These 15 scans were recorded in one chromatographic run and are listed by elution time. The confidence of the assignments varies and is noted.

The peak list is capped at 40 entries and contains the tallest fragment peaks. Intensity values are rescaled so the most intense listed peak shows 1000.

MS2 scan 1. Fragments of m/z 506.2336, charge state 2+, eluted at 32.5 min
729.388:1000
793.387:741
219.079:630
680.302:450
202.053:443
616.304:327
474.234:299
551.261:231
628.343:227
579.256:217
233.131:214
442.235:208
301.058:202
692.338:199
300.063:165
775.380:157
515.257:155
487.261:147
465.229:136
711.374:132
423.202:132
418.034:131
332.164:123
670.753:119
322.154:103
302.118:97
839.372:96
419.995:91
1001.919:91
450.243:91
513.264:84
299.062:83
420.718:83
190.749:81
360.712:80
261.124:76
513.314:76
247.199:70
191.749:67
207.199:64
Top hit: AM(+15.99)LEQTM(+15.99)R (0.99)
PTMs: oxidation on M2 and oxidation on M7; Error: +0.1 ppm; Measured neutral mass: 1010.453 Da
Annotation: 729.388 y6-CH4SO | 793.387 y6 | 219.079 b2 | 680.302 y5 | 616.304 y5-CH4SO | 474.234 prec-CH4SO++ | 551.261 y4 | 775.380 y6-H2O | 487.261 y4-CH4SO | 423.202 y3 | 332.164 b3 | 322.154 y2

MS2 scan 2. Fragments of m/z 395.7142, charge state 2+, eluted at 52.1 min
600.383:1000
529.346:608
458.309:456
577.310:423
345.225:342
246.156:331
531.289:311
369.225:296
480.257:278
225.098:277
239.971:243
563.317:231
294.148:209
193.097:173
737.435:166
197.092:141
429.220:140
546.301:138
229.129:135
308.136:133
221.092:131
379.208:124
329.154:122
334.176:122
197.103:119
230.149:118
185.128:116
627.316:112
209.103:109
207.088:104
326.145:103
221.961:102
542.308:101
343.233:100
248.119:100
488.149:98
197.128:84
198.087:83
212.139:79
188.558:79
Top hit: VNPTGFR (0.90)
PTMs: none; Error: +0.6 ppm; Measured neutral mass: 789.414 Da
Annotation: 577.310 y5 | 480.257 y4 | 294.148 b3-NH3 | 197.092 b2-NH3 | 379.208 y3
Further peaks fit a co-eluting peptide: GGM(+15.99)TSHAALVAR, 3+, precursor 396.20. Ions: 246.156 y2 | 345.225 y3 | 458.309 y4 | 529.346 y5 | 600.383 y6

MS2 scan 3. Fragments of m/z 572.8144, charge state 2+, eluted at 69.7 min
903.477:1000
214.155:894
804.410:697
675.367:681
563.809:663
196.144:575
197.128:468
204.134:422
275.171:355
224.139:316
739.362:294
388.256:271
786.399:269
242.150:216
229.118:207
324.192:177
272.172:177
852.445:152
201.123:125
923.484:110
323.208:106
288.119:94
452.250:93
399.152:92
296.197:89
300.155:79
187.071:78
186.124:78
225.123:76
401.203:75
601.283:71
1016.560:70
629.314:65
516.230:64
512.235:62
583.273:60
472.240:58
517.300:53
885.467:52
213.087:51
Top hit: QIVETGELAGK (0.99)
PTMs: none; Error: +0.6 ppm; Measured neutral mass: 1143.614 Da
Annotation: 903.477 y9 | 214.155 a2 | 804.410 y8 | 675.367 y7 | 563.809 prec-H2O++ | 204.134 y2 | 275.171 y3 | 224.139 b2-H2O | 739.362 b7-H2O | 388.256 y4 | 786.399 y8-H2O | 242.150 b2 | 229.118 internal-VE | 324.192 b3-NH3 | 852.445 b8-H2O | 201.123 internal-VE-CO | 923.484 b9-H2O | 323.208 b3-H2O | 288.119 internal-ETG | 300.155 internal-GEL | 187.071 internal-GE | 186.124 y2-H2O | 225.123 b2-NH3 | 401.203 internal-TGEL | 1016.560 y10 | 517.300 y5 | 885.467 y9-H2O

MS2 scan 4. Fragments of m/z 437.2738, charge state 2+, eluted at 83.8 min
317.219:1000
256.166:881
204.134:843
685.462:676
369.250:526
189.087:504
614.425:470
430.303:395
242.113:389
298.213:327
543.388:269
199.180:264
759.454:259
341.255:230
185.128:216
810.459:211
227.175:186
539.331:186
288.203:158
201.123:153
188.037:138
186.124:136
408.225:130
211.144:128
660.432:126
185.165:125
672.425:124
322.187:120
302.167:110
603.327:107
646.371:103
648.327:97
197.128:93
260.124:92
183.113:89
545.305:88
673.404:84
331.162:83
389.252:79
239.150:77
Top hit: STAALIIGK (0.99)
PTMs: none; Error: -0.1 ppm; Measured neutral mass: 872.533 Da
Annotation: 317.219 y3 | 256.166 internal-AAL | 204.134 y2 | 685.462 y7 | 369.250 internal-AALI | 189.087 b2 | 614.425 y6 | 430.303 y4 | 242.113 b3-H2O | 298.213 internal-ALI | 543.388 y5 | 199.180 internal-LI-CO | 185.128 internal-AL | 227.175 internal-LI | 186.124 y2-H2O | 260.124 b3 | 331.162 b4

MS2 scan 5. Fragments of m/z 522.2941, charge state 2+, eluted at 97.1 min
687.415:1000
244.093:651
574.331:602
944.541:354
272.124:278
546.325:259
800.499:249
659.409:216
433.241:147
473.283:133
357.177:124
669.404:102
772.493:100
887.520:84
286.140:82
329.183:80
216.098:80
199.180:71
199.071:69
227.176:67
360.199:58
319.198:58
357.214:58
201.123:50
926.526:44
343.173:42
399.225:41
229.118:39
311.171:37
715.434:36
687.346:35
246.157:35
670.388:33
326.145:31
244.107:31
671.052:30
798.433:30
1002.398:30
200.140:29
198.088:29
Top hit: DGAILTLNAR (0.99)
PTMs: none; Error: -3.3 ppm; Measured neutral mass: 1042.574 Da
Annotation: 687.415 y6 | 244.093 b3 | 574.331 y5 | 800.499 y7 | 473.283 y4 | 357.177 b4 | 669.404 y6-H2O | 329.183 a4 | 216.098 a3 | 199.180 internal-IL-CO | 227.176 internal-IL | 360.199 y3 | 343.173 y3-NH3 | 246.157 y2 | 670.388 y6-NH3 | 798.433 b8
Further peaks fit a co-eluting peptide: VGDLLLNTAK, 2+, precursor 522.31. Ions: 272.124 b3 | 319.198 y3 | 433.241 y4 | 546.325 y5 | 659.409 y6 | 772.493 y7 | 887.520 y8 | 944.541 y9

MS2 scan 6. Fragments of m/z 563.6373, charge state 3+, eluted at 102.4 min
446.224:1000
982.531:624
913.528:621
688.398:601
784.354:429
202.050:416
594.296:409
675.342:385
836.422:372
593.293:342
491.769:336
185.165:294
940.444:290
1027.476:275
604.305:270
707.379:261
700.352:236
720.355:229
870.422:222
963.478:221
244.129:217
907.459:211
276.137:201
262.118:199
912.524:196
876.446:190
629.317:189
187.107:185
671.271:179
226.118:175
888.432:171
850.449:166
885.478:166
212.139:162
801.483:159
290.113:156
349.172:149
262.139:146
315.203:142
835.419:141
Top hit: TRWQGASTITQQLAK (0.90)
PTMs: none; Error: -6.2 ppm; Measured neutral mass: 1687.890 Da
Annotation: 688.398 y6 | 707.379 y13-H2O++ | 700.352 b6 | 870.422 b8-H2O | 629.317 b5 | 888.432 b8 | 801.483 y7
Further peaks fit a co-eluting peptide: VSGVLDDFM(+15.99)K, 2+, precursor 563.78. Ions: 187.107 b2 | 244.129 b3 | 671.271 y5 | 784.354 y6 | 940.444 y8 | 1027.476 y9

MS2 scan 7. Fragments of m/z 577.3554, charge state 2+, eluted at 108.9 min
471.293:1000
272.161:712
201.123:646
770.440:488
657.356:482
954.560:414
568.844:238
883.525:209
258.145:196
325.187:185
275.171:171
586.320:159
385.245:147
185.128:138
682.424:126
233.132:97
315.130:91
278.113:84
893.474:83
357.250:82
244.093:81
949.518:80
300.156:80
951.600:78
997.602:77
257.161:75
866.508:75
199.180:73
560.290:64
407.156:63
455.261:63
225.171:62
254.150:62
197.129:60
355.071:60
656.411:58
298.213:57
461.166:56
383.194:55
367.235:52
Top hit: RIVEALPSIR (0.90)
PTMs: none; Error: -1.4 ppm; Measured neutral mass: 1152.696 Da
Annotation: 568.844 prec-NH3++ | 682.424 b6 | 997.602 y9 | 866.508 b8 | 455.261 y4-NH3 | 656.411 y6
Further peaks fit a co-eluting peptide: SIALIADPVQK, 2+, precursor 577.84. Ions: 201.123 b2 | 272.161 b3 | 275.171 y2 | 385.245 b4 | 471.293 y4 | 586.320 y5 | 657.356 y6 | 770.440 y7 | 883.525 y8 | 954.560 y9

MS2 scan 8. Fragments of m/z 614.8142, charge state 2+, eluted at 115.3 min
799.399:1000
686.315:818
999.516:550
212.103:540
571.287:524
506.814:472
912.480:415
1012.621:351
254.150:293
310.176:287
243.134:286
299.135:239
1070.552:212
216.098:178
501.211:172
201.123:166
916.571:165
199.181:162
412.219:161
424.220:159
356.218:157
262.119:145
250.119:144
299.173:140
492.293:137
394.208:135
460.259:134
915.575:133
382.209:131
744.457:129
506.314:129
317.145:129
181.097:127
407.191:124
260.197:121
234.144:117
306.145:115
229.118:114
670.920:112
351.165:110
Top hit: GTASLIDFNYK (0.99)
PTMs: none; Error: +0.2 ppm; Measured neutral mass: 1227.614 Da
Annotation: 799.399 y6 | 686.315 y5 | 999.516 y8 | 212.103 b3-H2O | 571.287 y4 | 912.480 y7 | 310.176 y2 | 299.135 b4-H2O | 1070.552 y9 | 201.123 internal-SL | 412.219 b5-H2O | 424.220 y3 | 262.119 internal-FN | 317.145 b4 | 407.191 y3-NH3 | 229.118 internal-ID

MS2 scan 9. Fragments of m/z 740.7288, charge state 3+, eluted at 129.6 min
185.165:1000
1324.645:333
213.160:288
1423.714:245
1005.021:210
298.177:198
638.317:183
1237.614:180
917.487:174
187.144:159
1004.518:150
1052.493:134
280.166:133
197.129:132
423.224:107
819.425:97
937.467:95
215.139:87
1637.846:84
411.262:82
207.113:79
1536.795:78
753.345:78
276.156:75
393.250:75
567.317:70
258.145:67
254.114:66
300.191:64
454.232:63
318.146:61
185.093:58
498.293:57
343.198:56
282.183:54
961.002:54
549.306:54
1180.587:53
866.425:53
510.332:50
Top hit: LVSSPVTLVSGKDALDSQFEK (0.99)
PTMs: none; Error: -1.8 ppm; Measured neutral mass: 2219.165 Da
Annotation: 185.165 a2 | 1324.645 y12 | 213.160 b2 | 1423.714 y13 | 1005.021 y19++ M+1 | 298.177 internal-PVT | 638.317 y5 | 1237.614 y11 | 917.487 y17++ | 187.144 internal-TL-CO | 1004.518 y19++ | 1052.493 y9 | 280.166 internal-PVT-H2O | 197.129 internal-PV | 423.224 y3 | 819.425 y15++ | 937.467 y8 | 215.139 internal-TL | 1637.846 y15 | 411.262 internal-PVTL | 1536.795 y14 | 753.345 y6 | 276.156 y2 | 258.145 y2-H2O | 300.191 b3 | 185.093 internal-SP | 282.183 b3-H2O | 961.002 y18++ | 1180.587 y10 | 866.425 y7 | 510.332 internal-PVTLV

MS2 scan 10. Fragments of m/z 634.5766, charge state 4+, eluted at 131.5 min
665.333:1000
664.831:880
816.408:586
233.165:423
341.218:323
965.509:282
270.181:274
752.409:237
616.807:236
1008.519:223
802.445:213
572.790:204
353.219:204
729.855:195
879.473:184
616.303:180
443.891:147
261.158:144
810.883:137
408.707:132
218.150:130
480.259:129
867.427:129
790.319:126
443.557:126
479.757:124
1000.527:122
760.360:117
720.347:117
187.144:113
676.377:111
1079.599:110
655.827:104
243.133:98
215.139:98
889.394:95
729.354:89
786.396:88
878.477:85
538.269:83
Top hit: KLGIQFDYIEPSGEGADREAALR (0.90)
PTMs: none; Error: +0.3 ppm; Measured neutral mass: 2534.277 Da
Annotation: 665.333 y13++ M+1 | 664.831 y13++ | 965.509 b8 | 616.807 y12++ M+1 | 802.445 b7 | 572.790 y11++ | 616.303 y12++ | 443.891 y13+++ M+1 | 480.259 y9++ M+1 | 867.427 y16++ | 443.557 y13+++ | 479.757 y9++ | 720.347 y14-H2O++ | 655.827 y13-H2O++ | 729.354 y14++

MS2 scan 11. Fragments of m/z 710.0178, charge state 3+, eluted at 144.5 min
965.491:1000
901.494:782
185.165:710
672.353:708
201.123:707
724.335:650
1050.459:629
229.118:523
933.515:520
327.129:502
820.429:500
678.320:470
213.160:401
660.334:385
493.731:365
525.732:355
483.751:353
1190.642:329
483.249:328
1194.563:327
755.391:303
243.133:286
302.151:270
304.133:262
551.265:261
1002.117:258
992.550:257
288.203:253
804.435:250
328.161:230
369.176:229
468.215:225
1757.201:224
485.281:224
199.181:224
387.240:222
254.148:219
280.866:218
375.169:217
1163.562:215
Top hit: M(+15.99)GVKEYPNDIPGFLAWM(+15.99)K (0.90)
PTMs: oxidation on M1 and oxidation on M17; Error: +6.9 ppm; Measured neutral mass: 2127.032 Da
Annotation: 965.491 y8 | 901.494 y8-CH4SO | 672.353 internal-PGFLAW | 724.335 b6 | 1050.459 b9 | 327.129 internal-PND | 660.334 b6-CH4SO | 525.732 b9++ | 483.751 y8++ M+1 | 483.249 y8++ | 302.151 internal-PGF | 304.133 b3 | 551.265 y4 | 804.435 y7-CH4SO | 468.215 b8++ | 375.169 internal-YPN

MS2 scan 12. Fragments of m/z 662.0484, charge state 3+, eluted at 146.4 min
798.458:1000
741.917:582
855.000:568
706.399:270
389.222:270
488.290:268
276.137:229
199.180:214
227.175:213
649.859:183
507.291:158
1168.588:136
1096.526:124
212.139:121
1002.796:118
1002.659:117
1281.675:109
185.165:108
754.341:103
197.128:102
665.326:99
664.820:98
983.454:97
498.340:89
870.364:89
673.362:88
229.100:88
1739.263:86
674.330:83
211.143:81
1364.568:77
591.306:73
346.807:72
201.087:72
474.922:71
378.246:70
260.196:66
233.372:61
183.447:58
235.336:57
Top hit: M(+15.99)KLIALIGDEETRPLIR (0.99)
PTMs: oxidation on M1; Error: +2.4 ppm; Measured neutral mass: 1983.123 Da
Annotation: 798.458 y14++ | 741.917 y13++ | 855.000 y15++ | 706.399 y12++ | 389.222 b3 | 276.137 b2 | 199.180 internal-LI-CO | 227.175 internal-LI | 649.859 y11++ | 507.291 y8++ | 1168.588 y10-NH3 | 212.139 b2-CH4SO | 1281.675 y11-NH3 | 498.340 y4 | 211.143 internal-PL | 378.246 y6++

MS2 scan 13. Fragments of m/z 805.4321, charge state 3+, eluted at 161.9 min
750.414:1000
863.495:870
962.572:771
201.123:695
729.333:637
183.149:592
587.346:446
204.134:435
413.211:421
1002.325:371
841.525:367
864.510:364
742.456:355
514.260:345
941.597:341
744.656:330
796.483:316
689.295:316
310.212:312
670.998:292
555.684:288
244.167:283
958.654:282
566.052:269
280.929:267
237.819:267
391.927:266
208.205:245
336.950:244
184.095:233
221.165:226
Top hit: SIAQNPGQNAFNPLVIYGGVGLGK (0.90)
PTMs: none; Error: -0.4 ppm; Measured neutral mass: 2413.274 Da
Annotation: 750.414 y8 | 863.495 y9 | 962.572 y10 | 201.123 b2 | 587.346 y7 | 204.134 y2 | 514.260 b5 | 310.212 internal-PLV | 244.167 a3

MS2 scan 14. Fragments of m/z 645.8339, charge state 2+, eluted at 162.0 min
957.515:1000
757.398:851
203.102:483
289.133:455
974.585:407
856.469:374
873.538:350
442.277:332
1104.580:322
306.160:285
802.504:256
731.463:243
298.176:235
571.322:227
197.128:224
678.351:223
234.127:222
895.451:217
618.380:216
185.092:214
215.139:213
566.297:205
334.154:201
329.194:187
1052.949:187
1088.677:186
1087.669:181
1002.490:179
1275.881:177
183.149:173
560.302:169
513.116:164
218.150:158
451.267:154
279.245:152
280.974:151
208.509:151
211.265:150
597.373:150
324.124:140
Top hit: WFTVWELPGR (0.99)
PTMs: none; Error: -1.9 ppm; Measured neutral mass: 1289.653 Da
Annotation: 957.515 y8 | 757.398 y6 | 856.469 y7 | 442.277 y4 | 1104.580 y9 | 306.160 a2 | 571.322 y5 | 334.154 b2 | 329.194 y3
Further peaks fit a co-eluting peptide: TTLTAAITSVLAK, 2+, precursor 645.39. Ions: 203.102 b2 | 218.150 y2 | 618.380 y6 | 731.463 y7 | 802.504 y8 | 873.538 y9 | 974.585 y10 | 1087.669 y11

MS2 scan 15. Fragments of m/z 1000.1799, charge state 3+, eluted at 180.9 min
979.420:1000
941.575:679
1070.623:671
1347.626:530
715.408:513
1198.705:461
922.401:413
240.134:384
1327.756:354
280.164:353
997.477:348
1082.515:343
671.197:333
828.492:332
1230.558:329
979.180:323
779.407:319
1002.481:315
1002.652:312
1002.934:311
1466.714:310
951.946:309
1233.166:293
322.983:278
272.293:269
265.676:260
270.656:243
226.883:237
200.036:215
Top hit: (-17.03)-QPEAGRGNEGPLSAFLEKELLSM(+15.99)VITGR (0.60) / something else (0.40)
Measured neutral mass: 2997.518 Da
Annotation: 979.420 b10 | 941.575 y9-CH4SO | 1070.623 y10-CH4SO | 1347.626 b14 | 715.408 y7-CH4SO | 1198.705 y11-CH4SO | 922.401 b9 | 1327.756 y12-CH4SO | 997.477 b19++ | 828.492 y8-CH4SO | 779.407 y7

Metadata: Source species: Chlorobaculum tepidum TLS. Sample conditions: material: whole cell lysate; time: 40 hours post incubation. The sample was digested using trypsin. The fragmentation method was HCD.